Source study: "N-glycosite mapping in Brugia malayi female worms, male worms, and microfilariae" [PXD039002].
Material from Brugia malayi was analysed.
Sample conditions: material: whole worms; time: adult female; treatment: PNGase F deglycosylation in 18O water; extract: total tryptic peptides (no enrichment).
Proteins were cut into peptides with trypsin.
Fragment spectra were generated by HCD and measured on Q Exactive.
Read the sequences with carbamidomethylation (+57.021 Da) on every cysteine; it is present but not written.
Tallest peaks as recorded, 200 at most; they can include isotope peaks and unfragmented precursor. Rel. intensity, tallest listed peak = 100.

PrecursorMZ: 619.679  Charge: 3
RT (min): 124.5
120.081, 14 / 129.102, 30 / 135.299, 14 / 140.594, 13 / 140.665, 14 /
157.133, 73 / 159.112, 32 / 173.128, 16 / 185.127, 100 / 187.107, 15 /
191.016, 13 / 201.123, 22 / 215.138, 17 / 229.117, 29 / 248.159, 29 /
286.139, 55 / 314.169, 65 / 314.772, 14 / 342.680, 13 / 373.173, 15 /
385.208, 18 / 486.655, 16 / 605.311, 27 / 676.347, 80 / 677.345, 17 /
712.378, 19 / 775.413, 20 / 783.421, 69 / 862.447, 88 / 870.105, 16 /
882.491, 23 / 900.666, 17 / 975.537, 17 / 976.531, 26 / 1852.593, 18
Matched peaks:
248.159: y2+ +TK
605.311: y5+ +DLE
676.347: y6+ +A
775.413: y7+ +V
862.447: y8+ +S
975.537: y9+ +L
185.127: b2+ +LA
314.169: b3+ +E
712.378: b7+
783.421: b8+ +A
882.491: b9+ +V
129.102: y1-H2O+
157.133: a2+
159.112: int. SV-CO
173.128: int. LS-CO
187.107: int. SV
201.123: int. LS
229.117: int. DL
286.139: int. AVD
373.173: int. SVAD
385.208: int. AEIA
677.345: y6+ iso1
Candidates:
#1 LAEIAVDAVLSVADLETK, probability 0.99
PTMs: none; Chemical formula: C82H141N19O29; Protein match: T-complex protein 1 subunit epsilon (Bma-cct-5, A0A4E9F855); Location: 186-203; Protein's organism: Brugia malayi; Observed mass: 1856.015 Da; Order taken from the database: L1-A2, I4-D7, D14-E16, T17-K18